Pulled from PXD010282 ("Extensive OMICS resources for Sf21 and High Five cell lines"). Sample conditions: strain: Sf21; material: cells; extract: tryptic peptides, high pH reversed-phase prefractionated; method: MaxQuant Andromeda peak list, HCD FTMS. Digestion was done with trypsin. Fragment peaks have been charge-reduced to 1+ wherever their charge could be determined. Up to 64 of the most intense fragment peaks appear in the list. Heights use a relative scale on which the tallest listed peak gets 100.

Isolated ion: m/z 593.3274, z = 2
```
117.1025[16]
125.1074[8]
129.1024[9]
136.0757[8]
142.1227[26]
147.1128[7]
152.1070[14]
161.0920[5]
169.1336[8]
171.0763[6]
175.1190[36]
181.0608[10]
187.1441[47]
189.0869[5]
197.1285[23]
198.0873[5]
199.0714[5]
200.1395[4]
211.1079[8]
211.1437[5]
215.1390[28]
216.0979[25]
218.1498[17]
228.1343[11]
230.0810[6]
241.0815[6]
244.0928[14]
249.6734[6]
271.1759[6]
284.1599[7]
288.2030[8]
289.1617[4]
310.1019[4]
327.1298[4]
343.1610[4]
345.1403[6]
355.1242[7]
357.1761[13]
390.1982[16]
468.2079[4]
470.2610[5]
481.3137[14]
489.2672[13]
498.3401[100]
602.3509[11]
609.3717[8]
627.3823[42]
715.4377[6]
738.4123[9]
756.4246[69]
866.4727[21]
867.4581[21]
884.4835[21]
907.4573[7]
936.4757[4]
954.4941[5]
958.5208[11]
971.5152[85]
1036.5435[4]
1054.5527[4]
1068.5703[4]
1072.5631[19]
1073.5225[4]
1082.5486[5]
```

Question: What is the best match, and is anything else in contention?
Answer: LTSQEEPLLR
How sure: 0.99

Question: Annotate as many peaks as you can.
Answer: int(TS-CO) = 161.09 | int(TS-H2O) = 171.08 | y1 = 175.12 | a2 = 187.14 | int(TS) = 189.09 | b2-H2O = 197.13 | int(SQ-H2O) = 198.09 | int(PL) = 211.14 | b2 = 215.14 | int(SQ) = 216.10 | y2-NH3 = 271.18 | b3-H2O = 284.16 | y2 = 288.20 | int(SQE-H2O) = 327.13 | int(SQE) = 345.14 | y4-NH3 = 481.31 | y4 = 498.34 | y5-H2O = 609.37 | y5 = 627.38 | y6-H2O = 738.41 | y6 = 756.42 | y7-H2O = 866.47 | y7-NH3 = 867.46 | y7 = 884.48 | y8-NH3 = 954.49 | y8 = 971.52 | y9-H2O = 1054.55 | y9 = 1072.56

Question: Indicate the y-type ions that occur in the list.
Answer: y1, y2, y4, y5, y6, y7, y8 and y9.

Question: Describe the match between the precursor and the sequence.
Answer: Calculation gives m/z 593.3273, hence an error of +0.1 ppm.

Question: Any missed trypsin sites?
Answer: No site was missed.